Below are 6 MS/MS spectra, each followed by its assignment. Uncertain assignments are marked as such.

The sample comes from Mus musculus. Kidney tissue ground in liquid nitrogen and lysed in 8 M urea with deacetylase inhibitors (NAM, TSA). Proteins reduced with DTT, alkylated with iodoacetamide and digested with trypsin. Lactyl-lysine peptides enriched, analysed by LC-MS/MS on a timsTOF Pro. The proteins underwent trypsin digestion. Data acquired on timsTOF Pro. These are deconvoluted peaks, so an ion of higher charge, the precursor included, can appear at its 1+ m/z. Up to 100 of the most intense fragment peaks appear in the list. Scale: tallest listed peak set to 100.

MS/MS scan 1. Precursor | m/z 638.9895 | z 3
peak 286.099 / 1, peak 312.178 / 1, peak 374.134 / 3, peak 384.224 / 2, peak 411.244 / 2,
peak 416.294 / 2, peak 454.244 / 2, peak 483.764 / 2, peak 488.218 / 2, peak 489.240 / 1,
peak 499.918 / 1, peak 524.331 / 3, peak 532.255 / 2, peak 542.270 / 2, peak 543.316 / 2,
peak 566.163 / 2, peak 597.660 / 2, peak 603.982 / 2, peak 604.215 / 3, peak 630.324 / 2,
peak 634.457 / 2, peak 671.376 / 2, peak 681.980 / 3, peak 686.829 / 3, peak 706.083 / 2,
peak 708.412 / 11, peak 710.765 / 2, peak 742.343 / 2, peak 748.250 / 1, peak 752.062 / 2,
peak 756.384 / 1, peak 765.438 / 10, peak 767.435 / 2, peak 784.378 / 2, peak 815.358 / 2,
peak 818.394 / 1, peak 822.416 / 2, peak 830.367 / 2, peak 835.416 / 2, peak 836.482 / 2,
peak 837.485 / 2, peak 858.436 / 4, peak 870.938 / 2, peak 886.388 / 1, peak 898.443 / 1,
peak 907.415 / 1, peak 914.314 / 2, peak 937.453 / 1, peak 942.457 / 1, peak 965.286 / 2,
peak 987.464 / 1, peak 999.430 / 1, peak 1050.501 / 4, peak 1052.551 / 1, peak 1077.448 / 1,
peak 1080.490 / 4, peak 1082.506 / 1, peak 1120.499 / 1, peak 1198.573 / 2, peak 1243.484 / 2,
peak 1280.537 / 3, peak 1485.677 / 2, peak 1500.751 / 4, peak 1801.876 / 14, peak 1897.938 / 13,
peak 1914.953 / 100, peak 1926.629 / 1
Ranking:
1) ITK(+72.02)QEYDEAGPSIVHR (0.90)
Precursor error: -0.9 ppm | Backbone bonds with an ion: 10 of 15 | Source protein: Actin, alpha skeletal muscle (Acta1, P68134)
Marked peaks: 1914.95 = precursor; 1801.88 = y15; 708.41 = y6; 765.44 = y7; 686.83 = y12++; 524.33 = y4; 742.34 = y13-NH3++; 835.42 = b6; 532.26 = y10-NH3++; 543.32 = b4; 411.24 = y3; 836.48 = y8; 870.94 = b15++; 818.39 = b6-NH3; 312.18 = y2

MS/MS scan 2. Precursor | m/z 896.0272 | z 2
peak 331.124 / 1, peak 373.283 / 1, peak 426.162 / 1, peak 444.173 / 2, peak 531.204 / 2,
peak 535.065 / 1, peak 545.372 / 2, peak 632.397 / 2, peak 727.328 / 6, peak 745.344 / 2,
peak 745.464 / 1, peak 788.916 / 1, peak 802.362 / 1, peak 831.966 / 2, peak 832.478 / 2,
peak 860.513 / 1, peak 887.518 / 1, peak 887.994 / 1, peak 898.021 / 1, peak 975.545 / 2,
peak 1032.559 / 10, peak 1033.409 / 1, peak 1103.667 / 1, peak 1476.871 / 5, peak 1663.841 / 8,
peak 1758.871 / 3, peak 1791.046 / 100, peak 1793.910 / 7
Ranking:
1) KWPLYLSTK(+86.04)NTILK (0.25)
2) KWPLYLSTKNTILK(+86.04) (0.10)
Marked peaks (top candidate): 1791.05 = precursor; 1476.87 = y12; 831.97 = y13++; 1103.67 = y9; 887.52 = precursor-NH3++; 373.28 = y3

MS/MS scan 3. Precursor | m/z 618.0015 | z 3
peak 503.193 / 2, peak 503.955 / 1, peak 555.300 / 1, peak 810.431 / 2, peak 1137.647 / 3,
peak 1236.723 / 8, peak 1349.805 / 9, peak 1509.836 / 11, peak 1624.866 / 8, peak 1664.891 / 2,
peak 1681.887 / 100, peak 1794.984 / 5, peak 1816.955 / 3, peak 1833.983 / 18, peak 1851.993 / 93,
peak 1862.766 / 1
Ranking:
1) GLGDC(+57.02)LVK(+86.04)IYKSDGIK (0.80)
2) GLGDC(+57.02)LVKIYK(+86.04)SDGIK (0.05)
Source protein: ADP/ATP translocase 2 (Slc25a5, P51881)
Marked peaks (top candidate): 1681.89 = y14; 1851.99 = precursor; 1509.84 = y12; 1349.81 = y11; 1624.87 = y13; 1236.72 = y10; 1794.98 = y15; 1137.65 = y9; 810.43 = y7; 503.19 = b5

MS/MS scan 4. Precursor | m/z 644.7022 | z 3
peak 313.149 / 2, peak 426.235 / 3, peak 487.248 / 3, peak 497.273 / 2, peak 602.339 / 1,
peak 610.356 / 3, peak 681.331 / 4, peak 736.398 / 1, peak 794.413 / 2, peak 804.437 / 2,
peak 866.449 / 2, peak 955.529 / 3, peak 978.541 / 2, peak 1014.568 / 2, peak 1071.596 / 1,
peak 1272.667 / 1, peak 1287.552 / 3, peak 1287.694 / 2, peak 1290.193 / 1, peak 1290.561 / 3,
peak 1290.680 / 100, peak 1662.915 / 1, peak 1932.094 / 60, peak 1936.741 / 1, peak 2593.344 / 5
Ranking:
1) GVIHK(+86.04)DLKPENILVDR (0.35)
Marked peaks: 1932.09 = precursor; 955.53 = y8; 602.34 = b10++; 736.40 = b6; 1662.92 = y13

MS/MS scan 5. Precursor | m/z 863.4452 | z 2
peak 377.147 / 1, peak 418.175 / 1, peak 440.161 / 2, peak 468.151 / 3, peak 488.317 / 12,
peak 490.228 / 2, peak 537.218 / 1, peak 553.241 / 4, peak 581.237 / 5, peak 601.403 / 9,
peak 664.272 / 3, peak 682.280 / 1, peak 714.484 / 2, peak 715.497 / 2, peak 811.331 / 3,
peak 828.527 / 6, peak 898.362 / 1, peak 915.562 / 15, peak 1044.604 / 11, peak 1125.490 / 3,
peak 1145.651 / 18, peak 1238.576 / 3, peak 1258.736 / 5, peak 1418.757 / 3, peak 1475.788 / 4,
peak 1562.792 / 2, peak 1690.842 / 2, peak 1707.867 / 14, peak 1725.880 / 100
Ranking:
1) YSGC(+57.02)LTESNLIK(+86.04)VR (0.90)
Precursor error: -0.5 ppm | Backbone bonds with an ion: 10 of 13 | Source protein: Protein-glutamine gamma-glutamyltransferase 2 (Tgm2, P21981)
Marked peaks: 1725.88 = precursor; 1145.65 = y9; 915.56 = y7; 488.32 = y3; 1044.60 = y8; 601.40 = y4; 828.53 = y6; 581.24 = b5; 1258.74 = y10; 1475.79 = y12; 553.24 = a5; 468.15 = b4; 811.33 = b7; 1125.49 = b10; 664.27 = b6-H2O; 1418.76 = y11; 1238.58 = b11; 440.16 = a4; 714.48 = y5; 418.18 = internal-SGC(+57.02)L; 682.28 = b6; 898.36 = b8

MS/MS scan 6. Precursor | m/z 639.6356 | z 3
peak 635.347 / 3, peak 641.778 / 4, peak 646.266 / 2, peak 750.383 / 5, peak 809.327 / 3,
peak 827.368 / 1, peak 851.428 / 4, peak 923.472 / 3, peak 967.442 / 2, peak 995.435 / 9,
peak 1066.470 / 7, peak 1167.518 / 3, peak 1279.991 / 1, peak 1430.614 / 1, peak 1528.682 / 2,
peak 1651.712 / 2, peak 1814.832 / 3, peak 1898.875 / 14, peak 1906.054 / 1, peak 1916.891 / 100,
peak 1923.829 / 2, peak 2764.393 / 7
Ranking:
1) HAHGDQYK(+58.01)ATDFVVDR (0.40)
Marked peaks: 1916.89 = precursor; 995.44 = b8; 1066.47 = b9; 750.38 = y6; 851.43 = y7; 641.78 = b11++; 1167.52 = b10; 635.35 = y5; 809.33 = b7; 646.27 = b6; 1528.68 = b13; 967.44 = a8